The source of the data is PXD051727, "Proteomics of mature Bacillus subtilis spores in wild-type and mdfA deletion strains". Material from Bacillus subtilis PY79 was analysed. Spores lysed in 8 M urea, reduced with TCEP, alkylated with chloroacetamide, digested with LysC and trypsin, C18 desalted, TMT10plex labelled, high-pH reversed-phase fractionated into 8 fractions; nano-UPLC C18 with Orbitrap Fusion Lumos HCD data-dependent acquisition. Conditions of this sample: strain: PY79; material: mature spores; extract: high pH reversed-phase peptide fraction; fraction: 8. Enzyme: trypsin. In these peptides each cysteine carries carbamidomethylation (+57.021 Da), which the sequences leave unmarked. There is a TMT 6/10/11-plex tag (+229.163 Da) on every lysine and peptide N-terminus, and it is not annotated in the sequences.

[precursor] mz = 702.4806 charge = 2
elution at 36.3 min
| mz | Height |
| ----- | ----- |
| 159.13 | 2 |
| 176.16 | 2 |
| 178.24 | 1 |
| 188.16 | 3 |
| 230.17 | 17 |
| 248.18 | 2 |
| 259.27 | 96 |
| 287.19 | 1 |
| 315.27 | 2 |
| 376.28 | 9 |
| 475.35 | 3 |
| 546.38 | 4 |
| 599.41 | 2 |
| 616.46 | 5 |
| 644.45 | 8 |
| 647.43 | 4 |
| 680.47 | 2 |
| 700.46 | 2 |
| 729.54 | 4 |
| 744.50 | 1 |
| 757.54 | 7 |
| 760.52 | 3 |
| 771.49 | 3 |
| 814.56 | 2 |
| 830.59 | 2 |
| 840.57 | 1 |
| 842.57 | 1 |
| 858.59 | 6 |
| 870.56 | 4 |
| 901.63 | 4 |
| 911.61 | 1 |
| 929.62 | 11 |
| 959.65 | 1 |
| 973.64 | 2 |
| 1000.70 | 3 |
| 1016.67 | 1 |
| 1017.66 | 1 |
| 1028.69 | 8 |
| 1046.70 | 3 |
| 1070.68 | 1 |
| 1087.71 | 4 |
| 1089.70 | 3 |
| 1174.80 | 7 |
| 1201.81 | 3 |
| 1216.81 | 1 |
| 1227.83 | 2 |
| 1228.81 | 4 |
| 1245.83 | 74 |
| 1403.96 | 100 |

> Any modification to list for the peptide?
Negative.

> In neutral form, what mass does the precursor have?
1402.947 Da, from (m/z − 1.00728) × 2.

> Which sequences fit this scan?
{"GKLTAVK": "confident"}

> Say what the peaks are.
376.28: y1
475.35: y2
546.38: y3
647.43: y4
760.52: y5
287.19: b1
644.45: b2
757.54: b3
858.59: b4
929.62: b5
1028.69: b6
840.57: b4-H2O
911.61: b5-H2O
616.46: a2
729.54: a3
830.59: a4
901.63: a5
1000.70: a6
1403.96: precursor
230.17: whole tag